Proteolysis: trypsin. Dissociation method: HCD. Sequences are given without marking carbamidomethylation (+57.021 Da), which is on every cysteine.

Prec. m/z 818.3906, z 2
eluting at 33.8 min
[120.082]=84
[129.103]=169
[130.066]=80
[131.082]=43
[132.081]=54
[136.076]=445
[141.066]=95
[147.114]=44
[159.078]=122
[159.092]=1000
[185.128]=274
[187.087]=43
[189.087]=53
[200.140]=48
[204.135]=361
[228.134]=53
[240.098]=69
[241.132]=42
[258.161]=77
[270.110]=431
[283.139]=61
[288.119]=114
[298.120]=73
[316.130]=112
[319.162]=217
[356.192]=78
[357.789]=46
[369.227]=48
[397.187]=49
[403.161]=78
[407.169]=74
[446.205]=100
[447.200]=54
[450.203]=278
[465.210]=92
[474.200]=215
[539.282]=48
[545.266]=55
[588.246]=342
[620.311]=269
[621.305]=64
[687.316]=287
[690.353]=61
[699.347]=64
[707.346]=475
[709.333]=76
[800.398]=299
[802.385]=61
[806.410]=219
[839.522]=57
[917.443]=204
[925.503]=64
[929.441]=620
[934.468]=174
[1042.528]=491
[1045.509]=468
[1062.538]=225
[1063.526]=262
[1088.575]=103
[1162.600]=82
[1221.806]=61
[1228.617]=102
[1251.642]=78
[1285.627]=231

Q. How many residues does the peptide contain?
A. 15 residues long.

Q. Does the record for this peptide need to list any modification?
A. Yes. To report: deamidation on Q6.

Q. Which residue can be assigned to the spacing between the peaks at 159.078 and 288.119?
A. The difference is 129.041, which corresponds to glutamate (E), residue mass 129.043.

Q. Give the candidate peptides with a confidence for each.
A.
1. ASEWVQ(deam)QVSGLMDGK: 98%

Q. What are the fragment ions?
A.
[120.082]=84 none
[129.103]=169 y1-H2O
[130.066]=80 none
[131.082]=43 a2
[132.081]=54 none
[136.076]=445 none
[141.066]=95 b2-H2O
[147.114]=44 y1
[159.078]=122 b2
[159.092]=1000 imm W
[185.128]=274 none
[187.087]=43 none
[189.087]=53 none
[200.140]=48 int QV-CO
[204.135]=361 y2
[228.134]=53 int QV
[240.098]=69 none
[241.132]=42 none
[258.161]=77 none
[270.110]=431 b3-H2O
[283.139]=61 none
[288.119]=114 b3
[298.120]=73 int EW-H2O
[316.130]=112 int EW
[319.162]=217 y3
[356.192]=78 none
[357.789]=46 none
[369.227]=48 none
[397.187]=49 none
[403.161]=78 int SEW
[407.169]=74 none
[446.205]=100 a4
[447.200]=54 none
[450.203]=278 y4
[465.210]=92 none
[474.200]=215 b4
[539.282]=48 none
[545.266]=55 none
[588.246]=342 none
[620.311]=269 y6
[621.305]=64 none
[687.316]=287 none
[690.353]=61 none
[699.347]=64 none
[707.346]=475 y7
[709.333]=76 none
[800.398]=299 none
[802.385]=61 none
[806.410]=219 y8
[839.522]=57 none
[917.443]=204 y9-NH3
[925.503]=64 none
[929.441]=620 b8
[934.468]=174 y9
[1042.528]=491 none
[1045.509]=468 y10-H2O
[1062.538]=225 none
[1063.526]=262 y10
[1088.575]=103 none
[1162.600]=82 none
[1221.806]=61 none
[1228.617]=102 none
[1251.642]=78 none
[1285.627]=231 none

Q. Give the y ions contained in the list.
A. y1, y2, y3, y4, y6, y7, y8, y9 and y10.

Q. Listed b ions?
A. b2, b3, b4 and b8.

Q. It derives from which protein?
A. Alanine--tRNA ligase, cytoplasmic (AARS1, P49588), residues 916 to 930.